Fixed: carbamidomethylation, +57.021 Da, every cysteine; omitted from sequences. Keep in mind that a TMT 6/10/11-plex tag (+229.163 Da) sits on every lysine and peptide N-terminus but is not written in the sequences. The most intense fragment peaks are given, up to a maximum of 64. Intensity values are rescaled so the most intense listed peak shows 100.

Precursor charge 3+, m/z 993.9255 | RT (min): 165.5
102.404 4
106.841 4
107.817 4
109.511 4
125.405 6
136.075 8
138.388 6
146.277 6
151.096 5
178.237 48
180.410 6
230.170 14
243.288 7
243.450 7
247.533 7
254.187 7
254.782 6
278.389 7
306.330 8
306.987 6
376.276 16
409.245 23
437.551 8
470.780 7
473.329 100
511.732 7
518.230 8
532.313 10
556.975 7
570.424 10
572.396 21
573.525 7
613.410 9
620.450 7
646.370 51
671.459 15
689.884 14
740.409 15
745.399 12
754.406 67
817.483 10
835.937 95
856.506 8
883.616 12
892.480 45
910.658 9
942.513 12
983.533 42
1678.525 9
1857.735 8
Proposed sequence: KDDFVLDSEYLVTLLVVVPK
Est. probability: 99%
Lower-ranked matches: none found
Modified residues: only the fixed ones | Formula: C132[13C]12H234N25[15N]3O38 | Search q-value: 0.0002 | Source protein: V-type proton ATPase subunit C (ATP6V1C1, A0ABI7Y5Y2) | Protein positions: 172-191 | Organism: Felis catus | Residues the ladder does not order: K1-D3, F4-V5, L6-D7, V12-L14, L15-V16
Assigned peaks:
376.276  y1+
473.329  y2+
572.396  y3+
671.459  y4+
883.616  y6+
817.483  b3+
409.245  b3++
532.313  b5++
646.370  b7++
689.884  b8++
754.406  b9++
835.937  b10++
892.480  b11++
745.399  b9-H2O++
983.533  b13-H2O++
136.075  Imm-Y
230.170  tag ion

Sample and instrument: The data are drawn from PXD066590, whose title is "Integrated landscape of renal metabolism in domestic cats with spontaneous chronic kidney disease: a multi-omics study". The sample comes from Felis catus. Sample conditions: material: kidney medulla. Proteins were digested with trypsin. MS instrument: Orbitrap Fusion Lumos.